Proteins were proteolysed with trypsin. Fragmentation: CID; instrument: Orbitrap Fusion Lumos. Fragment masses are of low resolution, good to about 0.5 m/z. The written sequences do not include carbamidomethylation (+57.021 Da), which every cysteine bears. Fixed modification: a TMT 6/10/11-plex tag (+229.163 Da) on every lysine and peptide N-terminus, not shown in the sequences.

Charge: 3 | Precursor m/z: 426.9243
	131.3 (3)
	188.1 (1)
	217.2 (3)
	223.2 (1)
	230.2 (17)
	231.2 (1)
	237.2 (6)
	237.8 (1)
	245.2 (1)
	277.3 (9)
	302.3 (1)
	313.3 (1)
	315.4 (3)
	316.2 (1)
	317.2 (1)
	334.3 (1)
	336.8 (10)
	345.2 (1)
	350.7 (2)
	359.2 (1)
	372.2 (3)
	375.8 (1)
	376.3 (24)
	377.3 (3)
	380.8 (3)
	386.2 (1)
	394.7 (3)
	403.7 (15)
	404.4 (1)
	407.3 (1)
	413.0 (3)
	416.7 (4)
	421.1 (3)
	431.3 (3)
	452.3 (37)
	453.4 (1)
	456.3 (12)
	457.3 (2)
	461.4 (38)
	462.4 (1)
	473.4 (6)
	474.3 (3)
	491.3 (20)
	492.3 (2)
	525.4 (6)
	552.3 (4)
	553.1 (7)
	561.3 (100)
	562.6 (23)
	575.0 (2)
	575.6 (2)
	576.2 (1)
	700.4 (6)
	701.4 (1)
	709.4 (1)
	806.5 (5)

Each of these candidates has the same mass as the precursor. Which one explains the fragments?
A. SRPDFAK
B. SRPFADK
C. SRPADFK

Choice B, SRPFADK. The matched b and y ions number 10 for A, 13 for B and 9 for C.

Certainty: high, 99%
Fragment assignments: 452.3 is b6²⁺ | 376.3 is y1 | 491.3 is y2 | 403.7 is y5²⁺ | 456.3 is b2-NH3 | 700.4 is b4-NH3 | 806.5 is y5 | 552.3 is b3-H2O | 377.3 is y1 M+1 | 492.3 is y2 M+1 | 457.3 is b2-NH3 M+1 | 701.4 is b4-NH3 M+1